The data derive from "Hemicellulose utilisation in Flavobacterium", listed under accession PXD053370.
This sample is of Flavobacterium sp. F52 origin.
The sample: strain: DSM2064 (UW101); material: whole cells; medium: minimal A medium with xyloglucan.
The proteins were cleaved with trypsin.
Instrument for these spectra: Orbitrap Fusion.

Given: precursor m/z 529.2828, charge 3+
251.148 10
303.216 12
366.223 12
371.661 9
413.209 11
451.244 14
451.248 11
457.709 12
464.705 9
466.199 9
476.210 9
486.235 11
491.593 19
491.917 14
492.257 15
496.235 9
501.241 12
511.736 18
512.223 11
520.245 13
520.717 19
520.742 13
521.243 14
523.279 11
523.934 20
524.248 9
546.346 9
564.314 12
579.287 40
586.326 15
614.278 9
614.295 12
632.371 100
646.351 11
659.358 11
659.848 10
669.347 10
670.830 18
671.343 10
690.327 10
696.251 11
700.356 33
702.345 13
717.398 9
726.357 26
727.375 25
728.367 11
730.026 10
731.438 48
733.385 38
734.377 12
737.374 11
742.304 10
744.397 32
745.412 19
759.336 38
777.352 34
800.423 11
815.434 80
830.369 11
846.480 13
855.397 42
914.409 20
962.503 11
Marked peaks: [(251.148, "b2"), (303.216, "y2"), (366.223, "y6^2+"), (476.210, "int NVDF"), (523.279, "parent-H2O^3+"), (579.287, "b5"), (632.371, "y5"), (726.357, "b6"), (728.367, "y12-NH3^2+"), (731.438, "y6"), (855.397, "b7")]
Best hit: LHNVDFEVSEIKR (prob. 0.99)
Modifications: none | Formula: C70H112N20O22 | Precursor mass error: +0.4 ppm | Bonds covered: 6 of 12 | Measured neutral mass: 1584.827 Da | Order not shown by the fragments: L1-H2, N3-D5, S9-I11, K12-R13